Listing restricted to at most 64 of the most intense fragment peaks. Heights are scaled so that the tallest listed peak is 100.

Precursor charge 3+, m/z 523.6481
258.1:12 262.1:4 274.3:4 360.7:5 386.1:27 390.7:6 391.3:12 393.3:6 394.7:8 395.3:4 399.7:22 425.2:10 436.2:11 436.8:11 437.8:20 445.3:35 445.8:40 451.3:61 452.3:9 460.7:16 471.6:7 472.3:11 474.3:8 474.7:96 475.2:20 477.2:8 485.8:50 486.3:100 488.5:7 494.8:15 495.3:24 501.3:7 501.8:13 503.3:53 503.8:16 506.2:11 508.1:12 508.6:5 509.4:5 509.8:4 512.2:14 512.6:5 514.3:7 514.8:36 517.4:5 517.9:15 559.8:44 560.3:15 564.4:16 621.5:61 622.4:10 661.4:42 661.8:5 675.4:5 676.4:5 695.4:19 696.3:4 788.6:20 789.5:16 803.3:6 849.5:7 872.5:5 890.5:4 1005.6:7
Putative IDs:
1. (+304.21)-FDQPGVGLK(+304.21): near certain
Modifications: a TMTpro tag on the N-terminus and a TMTpro tag on K9
Precursor error: +0.3 ppm
Explained intensity: 37%
Cleavages seen: 6 of 8
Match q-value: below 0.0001
Organism: Streptomyces formicae
Order taken from the database: F1-D2, P4-G5
Assigned peaks: b6^2 (474.7) | y3 (621.5) | y1 (451.3) | b7^2 (503.3) | b8^2 or y8^2 (559.8) | y6^2 (437.8) | b3 (695.4) | y2 (564.4) | parent-H2O^3 (517.9) | y7^2 (501.8) | b5^2 (425.2) | y3 M+1 (622.4) | b5 (849.5) | b7 (1005.6) | b3 M+1 (696.3)

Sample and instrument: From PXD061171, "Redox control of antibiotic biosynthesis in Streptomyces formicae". The sample analysed here came from Streptomyces formicae. The sample: material: whole-cell biomass; medium: SFM agar; time: 5 days growth. Digestion of the proteins employed trypsin. The measurements used Orbitrap Eclipse as the mass spectrometer and CID for fragmentation. MS2 resolution: low (0.5 m/z tolerance).